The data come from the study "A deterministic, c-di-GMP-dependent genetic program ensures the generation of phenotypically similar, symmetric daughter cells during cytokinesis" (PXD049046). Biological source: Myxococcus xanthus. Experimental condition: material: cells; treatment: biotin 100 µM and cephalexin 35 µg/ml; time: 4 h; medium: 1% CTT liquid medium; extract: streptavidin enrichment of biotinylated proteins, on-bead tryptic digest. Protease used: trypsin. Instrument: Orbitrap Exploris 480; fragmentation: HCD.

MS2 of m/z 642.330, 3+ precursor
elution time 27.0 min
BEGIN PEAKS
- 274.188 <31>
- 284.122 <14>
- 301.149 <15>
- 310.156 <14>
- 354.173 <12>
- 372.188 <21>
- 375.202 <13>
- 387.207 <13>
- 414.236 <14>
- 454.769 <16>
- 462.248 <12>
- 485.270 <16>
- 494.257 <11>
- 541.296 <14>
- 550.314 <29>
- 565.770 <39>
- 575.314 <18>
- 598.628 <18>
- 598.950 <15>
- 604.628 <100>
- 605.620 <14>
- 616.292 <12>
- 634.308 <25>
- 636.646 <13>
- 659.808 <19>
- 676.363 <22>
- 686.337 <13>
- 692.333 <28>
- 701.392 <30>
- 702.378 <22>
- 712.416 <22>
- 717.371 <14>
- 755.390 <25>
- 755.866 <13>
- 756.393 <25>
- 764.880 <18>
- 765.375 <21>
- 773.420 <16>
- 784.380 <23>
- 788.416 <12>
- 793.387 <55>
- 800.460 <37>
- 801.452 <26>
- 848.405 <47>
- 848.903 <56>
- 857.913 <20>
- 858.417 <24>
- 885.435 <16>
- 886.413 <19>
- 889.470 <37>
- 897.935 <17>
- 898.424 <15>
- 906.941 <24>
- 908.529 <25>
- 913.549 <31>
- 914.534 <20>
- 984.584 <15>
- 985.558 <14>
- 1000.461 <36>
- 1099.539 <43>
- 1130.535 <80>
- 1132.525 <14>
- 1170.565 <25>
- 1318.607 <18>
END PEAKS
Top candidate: LPEGPISTPFGHTEWTR (90%)
Modifications: none
Formula: C88H129N23O26
Intensity explained: 41%
Bond coverage: 11 of 16
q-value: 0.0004
Neutral mass: 1923.968 Da
Order not fixed by the main ion series: P9-F10, G11-H12, T13-E14, W15-R17
Annotation:
284.122: int PEG
462.248: y3
494.257: b5
565.770: y9(2+)
604.628: y16(3+)
616.292: y10(2+)
636.646: p-NH3(3+)
659.808: y11(2+)
676.363: b7-H2O
692.333: y5
755.866: y13-H2O(2+)
764.880: y13(2+)
765.375: y13(2+) isotope
784.380: y14-H2O(2+)
793.387: y14(2+)
848.903: y15-H2O(2+)
857.913: y15(2+)
858.417: y15(2+) isotope
886.413: y7
897.935: y16-NH3(2+)
1130.535: y9
1318.607: y11